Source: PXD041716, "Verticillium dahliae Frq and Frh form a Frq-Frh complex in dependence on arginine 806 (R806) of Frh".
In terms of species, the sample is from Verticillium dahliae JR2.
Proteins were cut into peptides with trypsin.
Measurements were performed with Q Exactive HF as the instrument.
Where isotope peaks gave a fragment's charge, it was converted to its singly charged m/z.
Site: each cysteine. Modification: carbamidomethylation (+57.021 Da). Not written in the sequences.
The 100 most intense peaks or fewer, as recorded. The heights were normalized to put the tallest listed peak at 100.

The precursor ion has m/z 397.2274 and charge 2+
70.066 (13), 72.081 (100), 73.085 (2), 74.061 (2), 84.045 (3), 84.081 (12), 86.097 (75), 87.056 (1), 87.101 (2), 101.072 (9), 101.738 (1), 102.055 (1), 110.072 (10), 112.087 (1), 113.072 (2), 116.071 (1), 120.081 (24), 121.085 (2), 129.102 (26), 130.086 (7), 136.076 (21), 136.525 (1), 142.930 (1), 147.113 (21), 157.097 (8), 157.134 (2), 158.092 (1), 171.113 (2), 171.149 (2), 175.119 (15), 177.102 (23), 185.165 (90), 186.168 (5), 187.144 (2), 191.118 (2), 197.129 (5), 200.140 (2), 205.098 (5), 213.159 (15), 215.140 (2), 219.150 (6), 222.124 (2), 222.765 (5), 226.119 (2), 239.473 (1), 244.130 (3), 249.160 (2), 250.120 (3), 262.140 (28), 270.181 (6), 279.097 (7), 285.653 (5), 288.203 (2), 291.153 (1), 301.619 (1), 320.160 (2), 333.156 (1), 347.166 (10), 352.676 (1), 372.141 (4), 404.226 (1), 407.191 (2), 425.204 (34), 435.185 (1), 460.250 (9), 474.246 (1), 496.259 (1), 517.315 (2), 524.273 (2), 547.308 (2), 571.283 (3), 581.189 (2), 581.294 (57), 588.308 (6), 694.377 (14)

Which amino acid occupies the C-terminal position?
K, that is, lysine.

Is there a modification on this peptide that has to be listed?
Negative.

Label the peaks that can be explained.
147.113: y1 +K; 262.140: y2 +D; 425.204: y3 +Y; 524.273: y4 +V; 581.294: y5 +G; 291.153: y5^2; 694.377: y6 +L; 213.159: b2 +VL; 270.181: b3 +G; 129.102: y1-H2O; 130.086: y1-NH3; 244.130: y2-H2O; 407.191: y3-H2O; 185.165: a2; 157.097: int(GV); 171.113: int(LG); 279.097: int(YD); 320.160: int(GVY); 435.185: int(GVYD); 72.081: V immonium; 84.081: K-NH3 immonium; 86.097: L/I immonium; 136.076: Y immonium; 73.085: V immonium isotope; 87.101: L/I immonium isotope; 186.168: a2 isotope

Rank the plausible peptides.
VLGVYDK (prob. 99%)

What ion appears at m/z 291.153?
The peak at m/z 291.153 is y5^2: the last 5 residues (GVYDK), charge 2+.

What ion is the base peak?
The peak at m/z 72.081 is the ion V immonium, which here means the immonium ion of valine.

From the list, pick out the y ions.
y1, y2, y3, y4, y5 and y6.

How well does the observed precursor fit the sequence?
The calculated m/z comes out at 397.2264, for an error of +2.6 ppm.